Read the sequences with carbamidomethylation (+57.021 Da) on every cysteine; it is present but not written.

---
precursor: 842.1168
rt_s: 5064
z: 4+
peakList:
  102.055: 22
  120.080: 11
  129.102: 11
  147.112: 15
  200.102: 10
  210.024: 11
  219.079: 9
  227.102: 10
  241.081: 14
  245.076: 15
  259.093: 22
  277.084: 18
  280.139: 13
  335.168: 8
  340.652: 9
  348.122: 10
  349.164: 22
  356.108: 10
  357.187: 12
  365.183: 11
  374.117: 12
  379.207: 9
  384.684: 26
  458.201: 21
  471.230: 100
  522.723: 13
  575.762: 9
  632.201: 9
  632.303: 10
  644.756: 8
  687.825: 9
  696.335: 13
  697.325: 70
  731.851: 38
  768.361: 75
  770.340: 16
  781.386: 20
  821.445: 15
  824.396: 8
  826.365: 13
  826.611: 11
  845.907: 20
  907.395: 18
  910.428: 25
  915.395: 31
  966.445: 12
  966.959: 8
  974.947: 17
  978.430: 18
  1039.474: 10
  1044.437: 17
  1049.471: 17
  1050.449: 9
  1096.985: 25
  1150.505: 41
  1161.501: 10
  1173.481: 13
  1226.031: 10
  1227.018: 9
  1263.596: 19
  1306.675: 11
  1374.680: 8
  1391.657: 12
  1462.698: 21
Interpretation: RAENPEAM[+15.9949]EEDEEEEVAQITAAHFEESMK
ID confidence: very strong
Formula: C138H213N37O57S2
Error: +1.0 ppm
Stretches of unproven order: R1-E3, P5-E6, F24-E26, S27-M28
Labelled peaks:
* 102.055 = imm E
* 120.080 = imm F
* 129.102 = y1-H2O
* 147.112 = y1
* 200.102 = internal AQ
* 219.079 = internal AM[+15.9949]
* 227.102 = internal PE
* 241.081 = internal EE-H2O
* 245.076 = internal ED
* 259.093 = internal EE
* 277.084 = internal M[+15.9949]E
* 280.139 = internal AAH
* 340.652 = b6-NH3^2+
* 348.122 = internal EAM[+15.9949]
* 349.164 = b6^2+
* 356.108 = internal EED-H2O
* 357.187 = b3
* 365.183 = y3
* 374.117 = internal EED
* 384.684 = b7^2+
* 458.201 = b8^2+
* 471.230 = b4
* 522.723 = b9^2+
* 575.762 = y10^2+
* 632.303 = y11^2+
* 644.756 = b11^2+
* 687.825 = y12-NH3^2+
* 696.335 = y12^2+
* 697.325 = b6
* 731.851 = y13^2+
* 768.361 = b7
* 770.340 = y6
* 781.386 = y14^2+
* 845.907 = y15^2+
* 907.395 = y7
* 910.428 = y16^2+
* 915.395 = b8
* 974.947 = y17^2+
* 978.430 = y8
* 1039.474 = y18^2+
* 1044.437 = b9
* 1049.471 = y9
* 1096.985 = y19^2+
* 1161.501 = y20^2+
* 1173.481 = b10
* 1226.031 = y21^2+
* 1263.596 = y11
* 1391.657 = y12
* 1462.698 = y13

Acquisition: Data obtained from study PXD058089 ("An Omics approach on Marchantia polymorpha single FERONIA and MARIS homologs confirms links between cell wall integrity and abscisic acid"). Material from Marchantia polymorpha was analysed. Sample details: run type: fraction series; material: thallus with rhizoids; pooled conditions: Tak-1, Tak-2, Mpfer-1, Mpmri-1; extract: strong cation exchange fractionation; fraction: SCX fraction 8. Proteolysis: trypsin. Acquired on Q Exactive Plus with HCD.